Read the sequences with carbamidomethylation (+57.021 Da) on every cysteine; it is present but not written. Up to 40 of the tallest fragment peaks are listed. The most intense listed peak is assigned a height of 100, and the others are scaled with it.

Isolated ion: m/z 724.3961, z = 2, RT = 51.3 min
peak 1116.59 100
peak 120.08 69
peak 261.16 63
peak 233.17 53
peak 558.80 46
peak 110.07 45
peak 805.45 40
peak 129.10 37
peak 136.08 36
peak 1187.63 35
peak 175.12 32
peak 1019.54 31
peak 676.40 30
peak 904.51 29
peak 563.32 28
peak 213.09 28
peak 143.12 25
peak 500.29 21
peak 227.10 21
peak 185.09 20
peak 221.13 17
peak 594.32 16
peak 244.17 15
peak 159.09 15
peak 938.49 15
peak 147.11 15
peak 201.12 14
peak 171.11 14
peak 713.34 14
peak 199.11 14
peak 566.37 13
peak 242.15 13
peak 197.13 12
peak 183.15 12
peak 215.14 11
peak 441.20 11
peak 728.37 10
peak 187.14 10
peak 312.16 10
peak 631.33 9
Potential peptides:
* LFAPDVELSLSTR, 0.99
Modified residues: none
Formula: C65H106N16O21
Monoisotopic mass: 1446.7718 Da
Precursor mass error: +4.0 ppm
Share of listed intensity explained: 62%
Bonds covered: 8 of 12
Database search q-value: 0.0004
Order not shown by the fragments: L1-F2, S9-T12
Fragment annotation: y10 at 1116.59, imm(F) at 120.08, b2 at 261.16, a2 at 233.17, y10^2+ at 558.80, y7 at 805.45, y11 at 1187.63, y1 at 175.12, y9 at 1019.54, y6 at 676.40, y8 at 904.51, y5 at 563.32, int. PD at 213.09, int. PD-CO at 185.09, y11^2+ at 594.32, int. LS at 201.12, int. PDVE at 441.20, int. PDV at 312.16

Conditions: Proteolysis was carried out with trypsin. Fragmentation: HCD; instrument: Orbitrap Fusion Lumos.